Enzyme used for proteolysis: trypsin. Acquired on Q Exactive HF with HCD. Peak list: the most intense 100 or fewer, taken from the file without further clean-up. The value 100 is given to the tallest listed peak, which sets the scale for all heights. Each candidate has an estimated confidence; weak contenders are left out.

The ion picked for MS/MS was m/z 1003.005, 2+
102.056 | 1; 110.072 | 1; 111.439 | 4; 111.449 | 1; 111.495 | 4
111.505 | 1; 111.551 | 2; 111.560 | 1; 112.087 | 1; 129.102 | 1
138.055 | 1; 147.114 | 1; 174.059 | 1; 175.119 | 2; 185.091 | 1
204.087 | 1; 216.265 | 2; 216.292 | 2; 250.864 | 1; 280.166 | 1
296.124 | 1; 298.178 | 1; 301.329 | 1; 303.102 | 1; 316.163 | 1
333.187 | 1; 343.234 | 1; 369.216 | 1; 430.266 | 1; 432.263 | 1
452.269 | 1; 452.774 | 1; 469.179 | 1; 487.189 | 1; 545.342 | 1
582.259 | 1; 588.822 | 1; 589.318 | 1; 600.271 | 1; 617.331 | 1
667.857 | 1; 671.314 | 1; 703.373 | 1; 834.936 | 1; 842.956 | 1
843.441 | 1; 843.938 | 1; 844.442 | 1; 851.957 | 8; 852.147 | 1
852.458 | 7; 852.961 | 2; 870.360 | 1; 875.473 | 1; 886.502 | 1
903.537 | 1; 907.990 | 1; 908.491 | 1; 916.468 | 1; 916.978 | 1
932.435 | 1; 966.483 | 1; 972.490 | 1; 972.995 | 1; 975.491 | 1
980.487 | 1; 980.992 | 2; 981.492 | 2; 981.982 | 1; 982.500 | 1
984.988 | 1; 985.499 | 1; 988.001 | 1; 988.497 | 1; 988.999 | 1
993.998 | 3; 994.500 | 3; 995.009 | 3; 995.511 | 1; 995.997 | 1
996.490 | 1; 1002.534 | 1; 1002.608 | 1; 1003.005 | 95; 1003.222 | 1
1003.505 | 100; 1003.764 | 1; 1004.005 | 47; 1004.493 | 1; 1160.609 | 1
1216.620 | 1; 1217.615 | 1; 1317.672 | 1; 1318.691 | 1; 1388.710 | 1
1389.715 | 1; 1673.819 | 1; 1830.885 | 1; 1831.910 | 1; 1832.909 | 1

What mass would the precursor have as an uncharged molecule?
First m/z − 1.00728, then × 2: 2003.995 Da.

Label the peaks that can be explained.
{"175.12": "y1 +R", "333.19": "y3 +SA", "432.26": "y4 +V", "545.34": "y5 +L", "903.54": "y8 +TTR", "588.82": "y11 2+ +GSE", "617.33": "y12 2+ +G", "667.86": "y13 2+ +T", "703.37": "y14 2+ +A", "851.96": "y17 2+ +PSL", "916.47": "y18 2+ +E", "174.06": "b1 +[Acetyl]-M", "303.10": "b2 +E", "487.19": "b4 +PS", "600.27": "b5 +L", "671.31": "b6 +A", "1830.89": "b18", "316.16": "y3-NH3", "886.50": "y8-NH3", "1216.62": "y12-NH3", "1317.67": "y13-NH3", "1388.71": "y14-NH3", "842.96": "y17-H2O 2+", "843.44": "y17-NH3 2+", "469.18": "b4-H2O", "582.26": "b5-H2O", "994.00": "prec-H2O 2+", "1003.01": "prec 2+", "185.09": "int. PS", "280.17": "int. PSL-H2O", "298.18": "int. PSL", "369.22": "int. PSLA", "102.06": "imm E", "112.09": "imm R-NH3", "843.94": "y17-NH3 2+ isotope", "844.44": "y17-NH3 2+ 2nd isotope", "852.46": "y17 2+ isotope", "852.96": "y17 2+ 2nd isotope", "916.98": "y18 2+ isotope", "994.50": "prec-H2O 2+ isotope", "995.01": "prec-H2O 2+ 2nd isotope", "995.51": "prec-H2O 2+ 3rd isotope", "1003.51": "prec 2+ isotope", "1004.01": "prec 2+ 2nd isotope", "1217.62": "y12-NH3 isotope", "1389.72": "y14-NH3 isotope"}

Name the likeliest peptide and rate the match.
[Acetyl]-MEPSLATGGSETTRLVSAR
Est. probability: 0.99

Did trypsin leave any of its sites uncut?
Uncut after R14; total 1.

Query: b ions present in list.
b1, b2, b4, b5, b6 and b18.

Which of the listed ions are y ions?
y1, y3, y4, y5, y8, y11, y12, y13, y14, y17 and y18.

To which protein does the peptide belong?
Probable proton-coupled zinc antiporter SLC30A3 (Slc30a3, P97441), residues 1 to 19.